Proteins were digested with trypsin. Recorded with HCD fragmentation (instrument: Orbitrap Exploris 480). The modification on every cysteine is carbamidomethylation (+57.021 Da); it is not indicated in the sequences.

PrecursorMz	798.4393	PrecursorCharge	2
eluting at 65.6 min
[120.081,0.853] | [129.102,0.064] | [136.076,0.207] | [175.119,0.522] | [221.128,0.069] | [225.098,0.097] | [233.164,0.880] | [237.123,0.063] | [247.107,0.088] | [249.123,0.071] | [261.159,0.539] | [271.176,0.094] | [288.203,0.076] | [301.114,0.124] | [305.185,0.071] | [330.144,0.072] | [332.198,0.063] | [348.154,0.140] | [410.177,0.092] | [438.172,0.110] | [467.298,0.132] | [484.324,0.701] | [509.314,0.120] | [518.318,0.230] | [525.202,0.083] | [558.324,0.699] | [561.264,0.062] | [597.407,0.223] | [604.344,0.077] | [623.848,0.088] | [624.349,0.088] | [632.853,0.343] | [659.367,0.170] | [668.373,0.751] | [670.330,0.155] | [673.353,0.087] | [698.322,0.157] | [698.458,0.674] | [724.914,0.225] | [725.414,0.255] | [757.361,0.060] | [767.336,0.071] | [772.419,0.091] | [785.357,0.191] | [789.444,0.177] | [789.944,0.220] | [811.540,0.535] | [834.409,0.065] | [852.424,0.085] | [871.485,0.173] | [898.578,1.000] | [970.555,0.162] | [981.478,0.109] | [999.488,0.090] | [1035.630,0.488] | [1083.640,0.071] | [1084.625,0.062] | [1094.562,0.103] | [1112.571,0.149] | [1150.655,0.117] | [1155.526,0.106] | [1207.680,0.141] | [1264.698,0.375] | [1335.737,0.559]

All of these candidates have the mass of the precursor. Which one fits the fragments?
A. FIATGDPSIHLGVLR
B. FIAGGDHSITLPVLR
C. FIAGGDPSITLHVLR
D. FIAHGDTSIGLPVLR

B; FIAGGDHSITLPVLR. For the b and y ions, the match counts are 9 for A, 24 for B, 15 for C and 13 for D.

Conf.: fairly confident, 90%
Peak labels: 898.578: y8 | 233.164: a2 | 120.081: imm(F) | 668.373: y13²⁺ | 484.324: y4 | 698.458: y6 | 1335.737: y13 | 261.159: b2 | 811.540: y7 | 175.119: y1 | 1035.630: y9 | 1264.698: y12 | 632.853: y12²⁺ | 725.414: y14²⁺ 13C | 518.318: y9²⁺ | 724.914: y14²⁺ | 597.407: y5 | 789.944: precursor-H2O²⁺ 13C | 785.357: b8 | 789.444: precursor-H2O²⁺ | 659.367: y13-H2O²⁺ | 698.322: b7 | 670.330: a7 | 1112.571: b11 | 1207.680: y11 | 467.298: y4-NH3 | 301.114: AGGD internal | 509.314: y9-H2O²⁺ | 1150.655: y10 | 981.478: b10-H2O | 1094.562: b11-H2O | 225.098: HS internal | 271.176: y2-NH3 | 999.488: b10 | 624.349: y12-H2O²⁺ 13C | 623.848: y12-H2O²⁺ | 604.344: y11²⁺ | 288.203: y2 | 332.198: b3 | 561.264: b6 | 757.361: a8